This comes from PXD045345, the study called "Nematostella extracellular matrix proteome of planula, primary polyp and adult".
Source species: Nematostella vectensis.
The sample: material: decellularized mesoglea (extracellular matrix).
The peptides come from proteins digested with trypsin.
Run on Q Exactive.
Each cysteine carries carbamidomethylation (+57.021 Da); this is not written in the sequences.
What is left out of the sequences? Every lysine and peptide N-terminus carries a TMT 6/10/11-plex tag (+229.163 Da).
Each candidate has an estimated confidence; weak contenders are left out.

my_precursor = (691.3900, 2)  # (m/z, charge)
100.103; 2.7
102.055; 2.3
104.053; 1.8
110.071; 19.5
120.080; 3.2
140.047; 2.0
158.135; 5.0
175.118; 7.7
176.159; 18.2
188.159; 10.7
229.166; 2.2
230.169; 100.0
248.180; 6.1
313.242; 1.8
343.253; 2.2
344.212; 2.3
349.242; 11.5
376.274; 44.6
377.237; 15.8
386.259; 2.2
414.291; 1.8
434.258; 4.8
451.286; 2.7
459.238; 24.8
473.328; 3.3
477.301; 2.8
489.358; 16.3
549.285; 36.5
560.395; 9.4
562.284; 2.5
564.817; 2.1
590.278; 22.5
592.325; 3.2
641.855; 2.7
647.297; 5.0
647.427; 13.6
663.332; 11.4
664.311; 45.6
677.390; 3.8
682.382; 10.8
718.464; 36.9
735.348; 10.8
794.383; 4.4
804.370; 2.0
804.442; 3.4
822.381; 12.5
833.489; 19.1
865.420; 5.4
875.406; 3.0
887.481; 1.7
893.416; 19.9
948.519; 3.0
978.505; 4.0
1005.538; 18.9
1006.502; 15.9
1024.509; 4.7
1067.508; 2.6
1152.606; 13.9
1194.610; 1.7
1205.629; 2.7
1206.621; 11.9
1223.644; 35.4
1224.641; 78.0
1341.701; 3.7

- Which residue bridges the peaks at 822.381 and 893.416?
  Delta = 71.035; match: alanine (A) (residue mass 71.037).

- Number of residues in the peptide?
  9 residues.

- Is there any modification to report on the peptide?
  No modifications to list.

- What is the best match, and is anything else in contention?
  FGDDASALK (prob. 99%)

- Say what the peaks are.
  m/z 120.080: imm(F)
m/z 230.169: whole tag
m/z 349.242: a1
m/z 376.274: y1
m/z 377.237: b1
m/z 434.258: b2
m/z 489.358: y2
m/z 549.285: b3
m/z 560.395: y3
m/z 647.427: y4
m/z 664.311: b4
m/z 682.382: parent-H2O++
m/z 718.464: y5
m/z 735.348: b5
m/z 794.383: a6
m/z 804.370: b6-H2O
m/z 822.381: b6
m/z 833.489: y6
m/z 865.420: a7
m/z 875.406: b7-H2O
m/z 893.416: b7
m/z 948.519: y7
m/z 978.505: a8
m/z 1005.538: y8
m/z 1006.502: b8

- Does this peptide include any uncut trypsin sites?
  None were missed.

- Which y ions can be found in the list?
  y1, y2, y3, y4, y5, y6, y7 and y8.

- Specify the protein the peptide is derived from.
  Uncharacterized protein (NEMVEDRAFT_v1g246748, A7SQE6), residues 956 to 964.